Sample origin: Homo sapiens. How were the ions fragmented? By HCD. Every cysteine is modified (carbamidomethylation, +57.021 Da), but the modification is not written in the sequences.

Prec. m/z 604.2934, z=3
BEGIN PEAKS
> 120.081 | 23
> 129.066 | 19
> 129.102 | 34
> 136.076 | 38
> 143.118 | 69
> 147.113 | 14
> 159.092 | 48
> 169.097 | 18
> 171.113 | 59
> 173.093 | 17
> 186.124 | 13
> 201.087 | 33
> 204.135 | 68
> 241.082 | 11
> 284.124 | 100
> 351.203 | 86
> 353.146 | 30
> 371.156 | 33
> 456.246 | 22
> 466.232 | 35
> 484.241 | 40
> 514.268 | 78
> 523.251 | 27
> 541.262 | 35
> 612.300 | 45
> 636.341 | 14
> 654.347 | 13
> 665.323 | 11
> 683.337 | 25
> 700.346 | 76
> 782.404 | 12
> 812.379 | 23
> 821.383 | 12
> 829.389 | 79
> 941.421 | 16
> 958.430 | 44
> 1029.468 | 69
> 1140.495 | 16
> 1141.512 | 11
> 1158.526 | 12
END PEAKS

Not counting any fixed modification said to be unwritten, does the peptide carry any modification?
No, there is none to report.

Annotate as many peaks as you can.
120.081 (imm(F)) | 129.102 (y1-H2O) | 136.076 (imm(Y)) | 143.118 (a2) | 147.113 (y1) | 159.092 (imm(W)) | 169.097 (internal-AP) | 171.113 (b2) | 173.093 (internal-AE-CO) | 186.124 (y2-H2O) | 201.087 (internal-AE) | 204.135 (y2) | 284.124 (internal-PAD) | 351.203 (y3) | 371.156 (internal-PADS) | 484.241 (internal-PADSI) | 514.268 (y4) | 523.251 (b6-H2O) | 541.262 (b6) | 612.300 (internal-PADSIQ) | 636.341 (b7-H2O) | 654.347 (b7) | 700.346 (y5) | 782.404 (b8) | 829.389 (y6) | 958.430 (y7) | 1029.468 (y8) | 1140.495 (y9-NH3)

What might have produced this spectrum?
VAPADSIQAEEWYFGK (99%)

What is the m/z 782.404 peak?
m/z 782.404 is assigned as b8, that is, the first 8 residues (VAPADSIQ), charge 1+.

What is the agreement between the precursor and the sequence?
Referenced to the computed m/z of 604.2931, the error is +0.6 ppm.

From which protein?
Tyrosine-protein kinase Yes (YES1, P07947), residues 147 to 162.

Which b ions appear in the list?
b2, b6, b7 and b8.